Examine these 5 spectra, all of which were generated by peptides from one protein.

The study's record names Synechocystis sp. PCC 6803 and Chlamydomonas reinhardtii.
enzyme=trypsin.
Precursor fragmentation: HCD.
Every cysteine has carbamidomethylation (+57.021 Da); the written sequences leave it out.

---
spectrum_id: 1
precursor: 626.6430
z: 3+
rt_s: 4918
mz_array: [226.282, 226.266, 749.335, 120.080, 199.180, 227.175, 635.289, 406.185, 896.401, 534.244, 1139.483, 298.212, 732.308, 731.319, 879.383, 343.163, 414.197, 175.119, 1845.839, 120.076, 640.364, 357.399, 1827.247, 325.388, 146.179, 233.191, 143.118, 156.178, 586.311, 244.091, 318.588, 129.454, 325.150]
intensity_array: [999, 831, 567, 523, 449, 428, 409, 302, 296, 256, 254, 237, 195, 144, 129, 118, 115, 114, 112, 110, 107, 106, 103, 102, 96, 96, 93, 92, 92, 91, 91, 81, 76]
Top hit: ILAVENVGDAFNTQACR
ID confidence: 0.99
Fragment ions:
ion	m/z
y6	749.335
Imm-F	120.080
a2	199.180
b2	227.175
y5	635.289
y3	406.185
y7	896.401
y4	534.244
y10	1139.483
b3	298.212
y6-17	732.308
y6-18	731.319
internal VEN	343.163
internal AVEN	414.197
y1	175.119
b6	640.364
internal EN	244.091
internal VEN-18	325.150

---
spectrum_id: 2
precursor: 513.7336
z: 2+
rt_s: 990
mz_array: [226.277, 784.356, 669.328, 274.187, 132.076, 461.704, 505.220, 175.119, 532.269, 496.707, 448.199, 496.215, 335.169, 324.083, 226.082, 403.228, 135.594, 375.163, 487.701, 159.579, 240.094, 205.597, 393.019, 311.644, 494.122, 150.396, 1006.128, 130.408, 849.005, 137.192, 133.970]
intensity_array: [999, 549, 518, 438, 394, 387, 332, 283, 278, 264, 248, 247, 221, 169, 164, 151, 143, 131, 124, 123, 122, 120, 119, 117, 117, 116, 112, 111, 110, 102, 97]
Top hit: NQDHEEVR
ID confidence: 0.99
Fragment ions:
ion	m/z
y6	784.356
y5	669.328
y2	274.187
precursor-17^2+	505.220
y1	175.119
y4	532.269
y7-17^2+	448.199
y5^2+	335.169
b2-17	226.082
y3	403.228

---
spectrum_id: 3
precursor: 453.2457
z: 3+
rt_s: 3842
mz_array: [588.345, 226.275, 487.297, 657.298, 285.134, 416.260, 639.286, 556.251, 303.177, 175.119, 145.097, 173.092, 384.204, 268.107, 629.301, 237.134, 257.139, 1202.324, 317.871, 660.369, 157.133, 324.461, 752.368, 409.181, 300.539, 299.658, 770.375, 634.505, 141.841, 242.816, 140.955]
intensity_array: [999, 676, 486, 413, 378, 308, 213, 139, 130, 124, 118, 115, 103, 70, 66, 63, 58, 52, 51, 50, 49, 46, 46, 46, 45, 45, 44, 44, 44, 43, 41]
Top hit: FHVGDTITALQR
ID confidence: 0.99
Fragment ions:
ion	m/z
y5	588.345
y4	487.297
b6	657.298
b2	285.134
y3	416.260
b6-18	639.286
b5	556.251
y2	303.177
y1	175.119
internal TA-28	145.097
internal TA	173.092
b3	384.204
a6	629.301
internal HV	237.134
a2	257.139
b7-18	752.368
internal HVGD	409.181
b7	770.375

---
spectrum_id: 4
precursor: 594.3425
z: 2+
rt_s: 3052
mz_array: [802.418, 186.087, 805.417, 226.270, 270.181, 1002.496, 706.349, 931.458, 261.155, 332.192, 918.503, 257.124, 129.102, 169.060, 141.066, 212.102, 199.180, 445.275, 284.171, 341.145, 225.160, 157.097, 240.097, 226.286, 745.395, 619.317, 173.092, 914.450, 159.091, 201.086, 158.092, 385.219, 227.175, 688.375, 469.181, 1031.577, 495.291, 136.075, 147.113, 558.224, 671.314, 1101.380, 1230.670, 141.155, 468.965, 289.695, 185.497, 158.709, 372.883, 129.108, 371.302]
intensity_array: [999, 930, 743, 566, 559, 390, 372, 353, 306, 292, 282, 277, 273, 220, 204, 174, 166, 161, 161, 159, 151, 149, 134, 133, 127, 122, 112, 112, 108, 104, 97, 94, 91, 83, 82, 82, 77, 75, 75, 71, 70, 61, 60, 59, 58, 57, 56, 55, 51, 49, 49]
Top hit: GVLIVSYATHK
ID confidence: 0.99
Fragment ions:
ion	m/z
y7	805.417
b3	270.181
y6	706.349
y8	918.503
a2	129.102
y2	284.171
b2	157.097
y5	619.317
y3	385.219
y9	1031.577
Imm-Y	136.075
y1	147.113

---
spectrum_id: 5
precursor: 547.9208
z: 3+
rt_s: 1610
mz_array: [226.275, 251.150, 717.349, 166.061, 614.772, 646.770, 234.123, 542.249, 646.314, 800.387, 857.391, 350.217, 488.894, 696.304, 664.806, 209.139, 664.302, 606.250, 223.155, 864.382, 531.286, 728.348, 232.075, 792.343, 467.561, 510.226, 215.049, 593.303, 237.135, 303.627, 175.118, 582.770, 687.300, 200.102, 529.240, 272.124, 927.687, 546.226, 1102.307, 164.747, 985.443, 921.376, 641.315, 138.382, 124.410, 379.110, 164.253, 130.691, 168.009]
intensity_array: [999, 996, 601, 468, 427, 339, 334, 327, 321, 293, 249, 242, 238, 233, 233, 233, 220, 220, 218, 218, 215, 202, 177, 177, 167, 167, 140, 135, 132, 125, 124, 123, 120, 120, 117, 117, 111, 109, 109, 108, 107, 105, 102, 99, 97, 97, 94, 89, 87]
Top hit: IHVGDAQESVHM(+15.99)M(+15.99)R
ID confidence: 0.99
Fragment ions:
ion	m/z
b2	251.150
y11-64^2+	614.772
y11^2+	646.770
precursor-17^3+	542.249
y7-64	857.391
b3	350.217
y12^2+	696.304
y12-64^2+ M+1	664.806
y12-64^2+	664.302
y4	606.250
a2	223.155
y6-64	728.348
y6	792.343
y13^3+	510.226
b6	593.303
y4^2+	303.627
y1	175.118
y12-18^2+	687.300
internal VGD	272.124
y8-64	985.443
y5-64	641.315

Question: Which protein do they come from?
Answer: Splicing factor 3B subunit 3 (CHLRE_08g372800v5, A0A2K3DHC5, Chlamydomonas reinhardtii).

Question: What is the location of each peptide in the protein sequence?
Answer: NQDHEEVR (259-266), GVLIVSYATHK (280-290), ILAVENVGDAFNTQACR (758-774), IHVGDAQESVHMMR (998-1011), FHVGDTITALQR (1093-1104).

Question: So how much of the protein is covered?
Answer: 62 of 1214 residues; coverage 5%.